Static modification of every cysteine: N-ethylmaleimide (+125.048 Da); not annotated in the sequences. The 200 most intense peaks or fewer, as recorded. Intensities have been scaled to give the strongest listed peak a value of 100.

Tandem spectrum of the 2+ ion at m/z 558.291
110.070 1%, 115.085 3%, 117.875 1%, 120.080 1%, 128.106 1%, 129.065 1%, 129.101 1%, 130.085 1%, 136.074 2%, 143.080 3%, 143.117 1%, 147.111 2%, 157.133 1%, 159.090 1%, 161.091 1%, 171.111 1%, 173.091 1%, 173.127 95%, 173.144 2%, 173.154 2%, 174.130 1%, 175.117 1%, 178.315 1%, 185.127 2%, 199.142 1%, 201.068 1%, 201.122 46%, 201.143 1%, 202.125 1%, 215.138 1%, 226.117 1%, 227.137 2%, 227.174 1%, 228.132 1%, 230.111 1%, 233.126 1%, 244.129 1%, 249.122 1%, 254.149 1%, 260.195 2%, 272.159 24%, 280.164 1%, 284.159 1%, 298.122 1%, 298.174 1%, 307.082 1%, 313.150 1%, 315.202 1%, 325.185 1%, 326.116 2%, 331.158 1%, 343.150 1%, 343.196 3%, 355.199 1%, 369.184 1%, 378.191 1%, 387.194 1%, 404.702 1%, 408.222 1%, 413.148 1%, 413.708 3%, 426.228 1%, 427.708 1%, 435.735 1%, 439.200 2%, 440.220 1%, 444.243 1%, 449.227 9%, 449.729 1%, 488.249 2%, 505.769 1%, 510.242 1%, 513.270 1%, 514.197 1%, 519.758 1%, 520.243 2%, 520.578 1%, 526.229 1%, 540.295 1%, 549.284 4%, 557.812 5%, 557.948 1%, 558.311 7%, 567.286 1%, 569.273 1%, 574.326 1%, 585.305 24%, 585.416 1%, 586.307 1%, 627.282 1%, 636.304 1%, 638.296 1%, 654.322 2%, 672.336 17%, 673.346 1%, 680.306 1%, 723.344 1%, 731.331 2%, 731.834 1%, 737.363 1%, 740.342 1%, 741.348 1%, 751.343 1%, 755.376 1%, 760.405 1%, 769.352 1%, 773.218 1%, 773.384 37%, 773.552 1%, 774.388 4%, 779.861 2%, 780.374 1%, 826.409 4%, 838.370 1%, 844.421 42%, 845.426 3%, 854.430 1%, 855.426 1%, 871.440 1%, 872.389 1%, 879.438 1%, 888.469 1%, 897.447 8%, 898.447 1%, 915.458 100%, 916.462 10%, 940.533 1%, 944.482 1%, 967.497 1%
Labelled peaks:
115.085: internal AA-CO
129.101: y1-H2O
130.085: y1-NH3
143.080: internal AA
147.111: y1
157.133: internal LA-CO
173.091: internal AT
173.127: a2
174.130: a2+i
185.127: internal LA
201.122: b2
202.125: b2+i
226.117: internal AAT-H2O
244.129: internal AAT
254.149: b3-H2O
260.195: y2
272.159: b3
298.122: internal PC-CO
315.202: a4
325.185: b4-H2O
326.116: internal PC
331.158: internal AATS
343.196: b4
378.191: y6-H2O^2
387.194: y6^2
413.148: internal SPC
413.708: y7-H2O^2
439.200: internal PCL
444.243: b5
449.227: y8-H2O^2
449.729: y8-H2O^2+i
488.249: y3
505.769: y9-H2O^2
513.270: b6-H2O
514.197: internal TSPC
526.229: internal SPCL
549.284: precursor-H2O^2
585.305: y4
586.307: y4+i
654.322: y5-H2O
672.336: y5
673.346: y5+i
755.376: y6-H2O
773.384: y6
774.388: y6+i
826.409: y7-H2O
838.370: b8-H2O
844.421: y7
845.426: y7+i
897.447: y8-H2O
898.447: y8-H2O+i
915.458: y8
916.462: y8+i
Assignment: SLAATSPCLK
Certainty: 99%
Modified residues: only the fixed ones | Elemental formula: C48H82N12O16S | Bond coverage: 8 of 9 | Precursor neutral mass: 1114.567 Da

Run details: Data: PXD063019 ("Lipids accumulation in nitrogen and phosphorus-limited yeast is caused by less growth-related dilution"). The study covers Yarrowia lipolytica and Rhodotorula toruloides. Cryomilled cells lysed in SDS, reduced, NEM-alkylated, methanol-chloroform precipitated, UPS2 spiked, LysC/trypsin digested, medium-pH reverse-phase fractionated into 24 fractions; label-free DDA on nLC-1200 with Orbitrap Fusion Lumos, 90-min gradient. Sample conditions: strain: IFO0880; material: cells; method: label-free data-dependent acquisition, Orbitrap Fusion Lumos. Protease for the digest: trypsin. Fragmentation method: HCD.